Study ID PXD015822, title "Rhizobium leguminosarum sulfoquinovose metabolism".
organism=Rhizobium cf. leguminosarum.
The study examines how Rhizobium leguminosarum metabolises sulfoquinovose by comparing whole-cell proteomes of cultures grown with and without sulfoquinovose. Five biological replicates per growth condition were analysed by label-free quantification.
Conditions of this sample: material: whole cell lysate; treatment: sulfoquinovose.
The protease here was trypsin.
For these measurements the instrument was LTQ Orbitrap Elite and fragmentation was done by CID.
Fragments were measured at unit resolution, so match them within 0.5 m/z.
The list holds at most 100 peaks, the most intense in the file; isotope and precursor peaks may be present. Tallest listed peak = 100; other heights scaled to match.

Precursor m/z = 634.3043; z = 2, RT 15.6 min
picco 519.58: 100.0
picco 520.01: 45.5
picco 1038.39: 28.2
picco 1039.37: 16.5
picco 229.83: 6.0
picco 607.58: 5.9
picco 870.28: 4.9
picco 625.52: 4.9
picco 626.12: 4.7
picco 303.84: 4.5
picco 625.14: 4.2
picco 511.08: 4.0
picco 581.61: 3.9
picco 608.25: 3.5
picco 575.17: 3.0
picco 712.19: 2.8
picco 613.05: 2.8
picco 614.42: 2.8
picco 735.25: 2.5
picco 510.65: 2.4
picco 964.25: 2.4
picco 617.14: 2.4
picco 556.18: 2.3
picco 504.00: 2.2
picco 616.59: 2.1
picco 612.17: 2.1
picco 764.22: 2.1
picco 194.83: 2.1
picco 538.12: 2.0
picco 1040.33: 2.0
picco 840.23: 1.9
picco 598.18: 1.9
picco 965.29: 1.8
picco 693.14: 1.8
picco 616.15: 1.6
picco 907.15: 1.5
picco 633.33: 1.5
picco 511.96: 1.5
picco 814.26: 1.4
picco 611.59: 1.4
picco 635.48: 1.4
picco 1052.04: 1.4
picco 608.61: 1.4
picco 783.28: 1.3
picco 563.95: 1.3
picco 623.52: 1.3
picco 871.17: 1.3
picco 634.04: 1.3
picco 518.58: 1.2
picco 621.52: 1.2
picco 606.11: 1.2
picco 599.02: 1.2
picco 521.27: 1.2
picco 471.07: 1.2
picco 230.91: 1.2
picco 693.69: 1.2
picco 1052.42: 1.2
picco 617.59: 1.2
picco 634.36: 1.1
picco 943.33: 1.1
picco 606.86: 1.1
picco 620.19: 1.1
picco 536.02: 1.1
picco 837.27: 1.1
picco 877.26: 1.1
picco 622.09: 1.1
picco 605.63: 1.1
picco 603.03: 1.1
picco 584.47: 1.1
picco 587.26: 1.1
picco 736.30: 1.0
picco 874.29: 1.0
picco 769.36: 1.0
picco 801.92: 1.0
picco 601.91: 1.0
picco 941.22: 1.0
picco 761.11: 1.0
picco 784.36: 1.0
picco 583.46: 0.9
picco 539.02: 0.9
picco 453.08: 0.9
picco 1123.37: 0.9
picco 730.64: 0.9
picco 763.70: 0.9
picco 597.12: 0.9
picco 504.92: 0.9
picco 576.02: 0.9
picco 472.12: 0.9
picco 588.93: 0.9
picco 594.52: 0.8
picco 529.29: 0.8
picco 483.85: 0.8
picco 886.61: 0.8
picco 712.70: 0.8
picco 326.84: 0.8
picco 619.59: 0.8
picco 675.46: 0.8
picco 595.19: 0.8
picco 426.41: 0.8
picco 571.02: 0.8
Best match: TQPASAHAAEER [99%]
Formula: C51H82N18O20 | Calculated monoisotopic mass: 1266.5953 Da | Precursor error: -1.0 ppm | Share of listed intensity explained: 51% | Cleavages seen: 6 of 11 | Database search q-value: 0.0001 | Neutral mass: 1266.594 Da | Residues whose order the peaks leave open: T1-Q2, P3-A4, S5-A6, A9-E10, E11-R12
Matched peaks:
504.00	y4+
504.92	y4+ 13C
510.65	y10-H2O++
519.58	y10++
538.12	b6-H2O+
539.02	b6-H2O+ 13C
556.18	b6+
575.17	y5+
576.02	y5+ 13C
625.14	parent-H2O++
712.19	y6+
764.22	b8+
870.28	y8+
871.17	y8+ 13C
964.25	b10+
965.29	b10+ 13C
1038.39	y10+
1039.37	y10+ 13C